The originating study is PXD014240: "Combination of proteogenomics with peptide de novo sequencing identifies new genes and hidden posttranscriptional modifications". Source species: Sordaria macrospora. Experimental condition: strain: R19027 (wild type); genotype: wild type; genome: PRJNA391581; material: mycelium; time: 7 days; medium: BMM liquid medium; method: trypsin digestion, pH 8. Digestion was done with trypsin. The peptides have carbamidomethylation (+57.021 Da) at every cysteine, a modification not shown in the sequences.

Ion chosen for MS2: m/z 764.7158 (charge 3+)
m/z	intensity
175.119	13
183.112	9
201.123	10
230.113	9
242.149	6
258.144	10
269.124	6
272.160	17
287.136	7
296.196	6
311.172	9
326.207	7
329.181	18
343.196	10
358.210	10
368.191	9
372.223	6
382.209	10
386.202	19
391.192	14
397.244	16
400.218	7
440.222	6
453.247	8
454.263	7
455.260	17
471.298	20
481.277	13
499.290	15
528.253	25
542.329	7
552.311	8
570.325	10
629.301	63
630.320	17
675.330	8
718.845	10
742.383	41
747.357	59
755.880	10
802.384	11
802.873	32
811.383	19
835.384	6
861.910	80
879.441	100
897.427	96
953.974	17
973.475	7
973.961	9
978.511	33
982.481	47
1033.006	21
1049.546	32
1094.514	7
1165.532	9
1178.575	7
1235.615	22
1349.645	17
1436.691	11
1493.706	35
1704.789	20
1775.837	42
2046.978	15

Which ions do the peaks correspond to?
y1+ 175.119 | VT-H2O internal 183.112 | VT internal 201.123 | TQ internal 230.113 | GLA internal 242.149 | GVT internal 258.144 | TGL internal 272.160 | y2-NH3+ 287.136 | b4-H2O+ 311.172 | b4+ 329.181 | TGLA internal 343.196 | a5+ 358.210 | b5-H2O+ 368.191 | b5+ 386.202 | y3+ 391.192 | y7++ 440.222 | b6-H2O+ 481.277 | b6+ 499.290 | y4+ 528.253 | a7+ 542.329 | b7-H2O+ 552.311 | b7+ 570.325 | y5+ 629.301 | y12++ 675.330 | y13++ 718.845 | y6+ 742.383 | y14++ 747.357 | y15-H2O++ 802.384 | y15-NH3++ 802.873 | y15++ 811.383 | y16++ 861.910 | y7+ 879.441 | y17++ 897.427 | y18++ 953.974 | y19-H2O++ 973.475 | y19-NH3++ 973.961 | y8+ 978.511 | y19++ 982.481 | y20++ 1033.006 | y9+ 1049.546 | y11+ 1235.615 | y12+ 1349.645 | y13+ 1436.691 | y14+ 1493.706 | y16-H2O+ 1704.789 | y17-H2O+ 1775.837 | y20-H2O+ 2046.978

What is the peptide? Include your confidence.
AGVTGLATQGSNGEAVHLTHSER
Confidence in the match: confident

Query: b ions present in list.
b4, b5, b6 and b7.

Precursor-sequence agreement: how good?
+0.1 ppm, based on a calculated m/z of 764.7158.

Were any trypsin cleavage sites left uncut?
No, none.

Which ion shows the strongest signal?
That's y7+ at m/z 879.441, in other words the last 7 residues (HLTHSER), charge 1+.